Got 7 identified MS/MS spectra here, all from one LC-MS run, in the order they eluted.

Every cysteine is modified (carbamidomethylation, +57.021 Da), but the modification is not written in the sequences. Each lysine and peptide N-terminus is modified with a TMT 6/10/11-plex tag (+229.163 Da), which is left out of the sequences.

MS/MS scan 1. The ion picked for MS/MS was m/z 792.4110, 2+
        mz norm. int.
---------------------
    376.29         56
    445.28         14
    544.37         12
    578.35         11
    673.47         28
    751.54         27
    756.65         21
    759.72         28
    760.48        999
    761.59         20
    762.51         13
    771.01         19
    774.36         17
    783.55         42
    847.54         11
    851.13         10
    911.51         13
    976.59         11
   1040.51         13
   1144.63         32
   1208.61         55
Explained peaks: 376.29 [y1], 578.35 [y3], 445.28 [b2], 544.37 [b3], 673.47 [b4], 1208.61 [b8], 783.55 [parent-H2O^2+]
Shortlist: {"SQVEWM(+15.99)SDK": "90%"}
Formula: C63[13C]8H112N14[15N]2O22S; Theoretical neutral mass: 1582.8067 Da; Matched intensity: 15%; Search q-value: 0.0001; Protein: Cleavage and polyadenylation specificity factor subunit 2 (CPSF2, Q9P2I0); Measured neutral mass: 1582.807 Da

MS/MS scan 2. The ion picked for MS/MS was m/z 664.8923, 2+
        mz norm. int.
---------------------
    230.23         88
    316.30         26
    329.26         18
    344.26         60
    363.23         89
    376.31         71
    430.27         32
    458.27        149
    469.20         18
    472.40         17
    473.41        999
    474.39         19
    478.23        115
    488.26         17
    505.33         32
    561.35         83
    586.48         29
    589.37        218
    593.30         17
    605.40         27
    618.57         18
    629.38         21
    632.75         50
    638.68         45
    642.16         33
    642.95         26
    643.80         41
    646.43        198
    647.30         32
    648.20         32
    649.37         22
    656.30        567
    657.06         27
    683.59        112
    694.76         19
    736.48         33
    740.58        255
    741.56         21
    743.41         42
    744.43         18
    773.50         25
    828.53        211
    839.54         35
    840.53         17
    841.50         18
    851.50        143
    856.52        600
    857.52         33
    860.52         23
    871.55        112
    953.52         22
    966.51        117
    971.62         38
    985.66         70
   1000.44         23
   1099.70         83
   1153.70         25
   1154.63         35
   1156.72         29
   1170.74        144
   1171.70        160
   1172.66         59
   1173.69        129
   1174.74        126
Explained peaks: 376.31 [y1], 473.41 [y2], 586.48 [y3], 683.59 [y4], 740.58 [y5], 871.55 [y6], 985.66 [y7], 344.26 [b1], 458.27 [b2], 589.37 [b3], 646.43 [b4], 743.41 [b5], 856.52 [b6], 953.52 [b7], 629.38 [b4-NH3], 839.54 [b6-NH3], 316.30 [a1], 430.27 [a2], 561.35 [a3], 828.53 [a6], 656.30 [parent-H2O^2+], 474.39 [y2 13C], 647.30 [b4 13C], 741.56 [y5 13C], 744.43 [b5 13C], 840.53 [b6-NH3 13C], 857.52 [b6 13C]
Shortlist: {"NNMGPIPK": "99%"}
Formula: C53[13C]8H103N13[15N]2O15S; Theoretical neutral mass: 1327.7688 Da; Matched intensity: 67%; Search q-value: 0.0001; Protein: Transcriptional repressor NF-X1 (NFX1, Q12986); Measured neutral mass: 1327.770 Da

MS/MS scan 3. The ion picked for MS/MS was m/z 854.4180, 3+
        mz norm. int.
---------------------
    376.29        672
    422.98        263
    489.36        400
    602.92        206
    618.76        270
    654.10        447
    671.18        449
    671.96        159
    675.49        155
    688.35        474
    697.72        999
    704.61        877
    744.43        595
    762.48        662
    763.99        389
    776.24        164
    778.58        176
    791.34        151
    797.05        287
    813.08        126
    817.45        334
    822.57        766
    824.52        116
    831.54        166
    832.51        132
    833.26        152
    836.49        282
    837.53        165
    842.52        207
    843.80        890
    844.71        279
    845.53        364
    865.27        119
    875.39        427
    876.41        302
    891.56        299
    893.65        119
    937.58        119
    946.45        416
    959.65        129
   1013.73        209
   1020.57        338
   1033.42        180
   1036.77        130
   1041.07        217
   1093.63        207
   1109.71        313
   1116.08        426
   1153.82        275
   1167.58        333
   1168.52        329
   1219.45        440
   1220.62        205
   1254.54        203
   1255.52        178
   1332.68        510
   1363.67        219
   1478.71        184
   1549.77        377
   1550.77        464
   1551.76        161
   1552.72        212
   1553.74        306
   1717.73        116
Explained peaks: 376.29 [y1], 489.36 [y2], 422.98 [y5^2+], 959.65 [y6], 654.10 [y9^2+], 697.72 [y10^2+], 843.80 [y12^2+], 1717.73 [b13], 1093.63 [b17^2+]
Shortlist: {"PM(+15.99)DTSVYESPYSDPEELK": "90%"}
Formula: C107[13C]8H175N21[15N]2O40S; Theoretical neutral mass: 2560.2296 Da; Matched intensity: 20%; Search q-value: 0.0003; Protein: Tyrosine-protein kinase ZAP-70 (ZAP70, P43403); Measured neutral mass: 2560.232 Da

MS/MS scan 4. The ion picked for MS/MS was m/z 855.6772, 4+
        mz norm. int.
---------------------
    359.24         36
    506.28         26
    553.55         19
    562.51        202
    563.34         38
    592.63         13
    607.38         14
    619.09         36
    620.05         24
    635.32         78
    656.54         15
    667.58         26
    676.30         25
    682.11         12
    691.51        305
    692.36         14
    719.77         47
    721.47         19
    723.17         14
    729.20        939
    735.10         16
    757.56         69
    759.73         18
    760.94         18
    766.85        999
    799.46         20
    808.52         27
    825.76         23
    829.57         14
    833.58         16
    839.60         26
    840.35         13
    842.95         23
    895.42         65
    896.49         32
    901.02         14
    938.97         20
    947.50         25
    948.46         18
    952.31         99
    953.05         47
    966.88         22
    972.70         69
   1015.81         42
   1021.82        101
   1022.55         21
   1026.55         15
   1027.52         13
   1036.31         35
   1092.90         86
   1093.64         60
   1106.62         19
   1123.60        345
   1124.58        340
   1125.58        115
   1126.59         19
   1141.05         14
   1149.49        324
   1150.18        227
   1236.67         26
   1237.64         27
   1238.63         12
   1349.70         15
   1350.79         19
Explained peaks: 506.28 [y4], 808.52 [y7], 895.42 [y8], 1123.60 [y10], 562.51 [y10^2+], 1236.67 [y11], 619.09 [y11^2+], 947.50 [b6], 839.60 [b12^2+], 952.31 [b14^2+], 1036.31 [b16^2+], 1092.90 [b17^2+], 729.20 [b17^3+], 1149.49 [b18^2+], 766.85 [b18^3+], 896.49 [y8 13C], 948.46 [b6 13C]
Shortlist: {"ENDEDDVHQRPLPQPALLPMSSNTFPSR": "99%"}
Formula: C144[13C]4H232N41[15N]O49S; Theoretical neutral mass: 3418.6779 Da; Matched intensity: 61%; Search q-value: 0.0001; Protein: Lymphocyte cytosolic protein 2 (LCP2, Q13094); Measured neutral mass: 3418.680 Da

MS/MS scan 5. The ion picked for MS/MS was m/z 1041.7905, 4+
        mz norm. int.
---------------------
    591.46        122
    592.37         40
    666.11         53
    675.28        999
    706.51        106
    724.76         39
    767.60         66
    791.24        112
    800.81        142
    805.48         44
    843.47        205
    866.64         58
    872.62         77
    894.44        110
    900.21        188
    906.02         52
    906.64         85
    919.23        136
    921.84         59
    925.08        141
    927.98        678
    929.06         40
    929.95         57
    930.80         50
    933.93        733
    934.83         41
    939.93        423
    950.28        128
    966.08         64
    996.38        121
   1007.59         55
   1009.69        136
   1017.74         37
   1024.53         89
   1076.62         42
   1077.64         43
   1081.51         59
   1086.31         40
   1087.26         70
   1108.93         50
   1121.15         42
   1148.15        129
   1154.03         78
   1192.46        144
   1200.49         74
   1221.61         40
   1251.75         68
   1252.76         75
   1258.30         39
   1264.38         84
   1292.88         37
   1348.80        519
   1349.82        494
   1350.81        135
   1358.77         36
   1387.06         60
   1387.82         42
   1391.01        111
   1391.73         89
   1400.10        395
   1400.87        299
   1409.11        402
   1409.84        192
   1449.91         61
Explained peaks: 591.46 [y3], 706.51 [y4], 805.48 [y5], 906.64 [y6], 1007.59 [y7], 1251.75 [y9], 1348.80 [y10], 675.28 [y10^2+], 1449.91 [y11], 1292.88 [y21^2+], 1076.62 [b8], 791.24 [b10^2+], 1086.31 [b15^2+], 800.81 [b17^3+], 1264.38 [b18^2+], 843.47 [b18^3+], 1409.11 [b21^2+], 939.93 [b21^3+], 1400.10 [b21-H2O^2+ or b21-NH3^2+], 592.37 [y3 13C], 1349.82 [y10 13C]
Shortlist: {"DTISEVSDFKPQNHNEVQSTTPPFTTVDSQK": "90%"}
Formula: C173[13C]12H290N43[15N]3O62; Theoretical neutral mass: 4163.1267 Da; Matched intensity: 47%; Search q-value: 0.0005; Protein: Fanconi anemia group M protein (FANCM, Q8IYD8); Measured neutral mass: 4163.133 Da

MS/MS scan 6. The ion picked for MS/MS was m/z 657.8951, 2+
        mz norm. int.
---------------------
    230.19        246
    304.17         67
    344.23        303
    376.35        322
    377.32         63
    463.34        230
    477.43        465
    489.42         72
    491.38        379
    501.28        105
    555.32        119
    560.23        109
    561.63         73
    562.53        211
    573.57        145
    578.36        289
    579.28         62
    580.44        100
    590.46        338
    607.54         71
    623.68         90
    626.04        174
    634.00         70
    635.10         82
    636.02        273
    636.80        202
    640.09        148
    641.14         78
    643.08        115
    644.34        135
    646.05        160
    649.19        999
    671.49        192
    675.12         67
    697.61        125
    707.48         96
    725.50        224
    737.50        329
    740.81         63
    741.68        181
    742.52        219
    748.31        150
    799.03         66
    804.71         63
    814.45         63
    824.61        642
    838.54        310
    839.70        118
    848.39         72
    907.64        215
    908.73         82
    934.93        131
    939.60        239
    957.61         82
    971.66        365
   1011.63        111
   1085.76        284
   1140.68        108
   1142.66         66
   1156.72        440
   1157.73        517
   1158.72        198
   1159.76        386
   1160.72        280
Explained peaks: 376.35 [y1], 477.43 [y2], 590.46 [y3], 737.50 [y4], 824.61 [y5], 971.66 [y6], 344.23 [b1], 491.38 [b2], 578.36 [b3], 725.50 [b4], 838.54 [b5], 939.60 [b6], 707.48 [b4-H2O], 463.34 [a2], 649.19 [parent-H2O^2+], 377.32 [y1 13C], 579.28 [b3 13C], 839.70 [b5 13C]
Shortlist: {"NFSFLTK": "99%"}
Formula: C57[13C]8H101N11[15N]2O15; Theoretical neutral mass: 1313.7749 Da; Matched intensity: 45%; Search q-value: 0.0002; Protein: Chromodomain-helicase-DNA-binding protein 6 (CHD6, Q8TD26); Measured neutral mass: 1313.776 Da

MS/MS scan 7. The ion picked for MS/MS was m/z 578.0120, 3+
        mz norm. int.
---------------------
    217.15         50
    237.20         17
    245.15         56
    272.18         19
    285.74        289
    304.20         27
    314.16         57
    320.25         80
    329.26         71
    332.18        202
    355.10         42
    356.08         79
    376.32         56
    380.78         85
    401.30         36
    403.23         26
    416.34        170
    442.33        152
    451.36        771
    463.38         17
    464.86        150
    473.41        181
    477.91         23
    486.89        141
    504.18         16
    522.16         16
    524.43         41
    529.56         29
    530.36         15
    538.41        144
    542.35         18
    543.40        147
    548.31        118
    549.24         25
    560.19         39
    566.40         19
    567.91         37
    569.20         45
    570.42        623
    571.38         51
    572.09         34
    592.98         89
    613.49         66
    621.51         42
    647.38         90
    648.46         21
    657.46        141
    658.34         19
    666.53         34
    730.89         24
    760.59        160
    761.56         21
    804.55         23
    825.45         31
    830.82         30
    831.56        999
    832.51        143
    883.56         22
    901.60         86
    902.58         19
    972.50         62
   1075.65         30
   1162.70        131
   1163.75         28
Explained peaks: 376.32 [y1], 473.41 [y2], 570.42 [y3], 285.74 [y3^2+], 657.46 [y4], 329.26 [y4^2+], 804.55 [y5], 901.60 [y6], 451.36 [y6^2+], 972.50 [y7], 486.89 [y7^2+], 613.49 [b4], 760.59 [b5], 380.78 [b5^2+], 831.56 [b6], 416.34 [b6^2+], 464.86 [b7^2+], 1075.65 [b8], 538.41 [b8^2+], 1162.70 [b9], 883.56 [y6-H2O], 442.33 [y6-H2O^2+], 477.91 [y7-H2O^2+], 524.43 [b3-H2O], 529.56 [b8-H2O^2+], 621.51 [b10-H2O^2+], 401.30 [a2], 571.38 [y3 13C], 658.34 [y4 13C], 761.56 [b5 13C], 832.51 [b6 13C], 902.58 [y6 13C], 1163.75 [b9 13C]
Shortlist: {"QALAFAPFSPPK": "99%"}
Formula: C78[13C]8H132N16[15N]2O19; Theoretical neutral mass: 1731.0125 Da; Matched intensity: 77%; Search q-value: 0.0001; Protein: Histone-lysine N-methyltransferase KMT5C (KMT5C, Q86Y97); Measured neutral mass: 1731.014 Da

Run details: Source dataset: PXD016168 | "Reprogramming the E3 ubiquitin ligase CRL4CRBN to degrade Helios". This sample is of Homo sapiens origin. The sample: run type: fraction series; strain: Jurkat; material: cells; health: T-cell acute lymphoblastic leukemia cell line; time: 4 hours; tmt channels: vehicle (DMSO) x3, ALV1 1 µM, ALV2 1 µM; fraction: 14. Enzymatic digestion was performed using trypsin. Acquisition details: instrument Orbitrap Fusion Lumos, fragmentation CID. Fragment m/z values are accurate only to about 0.5.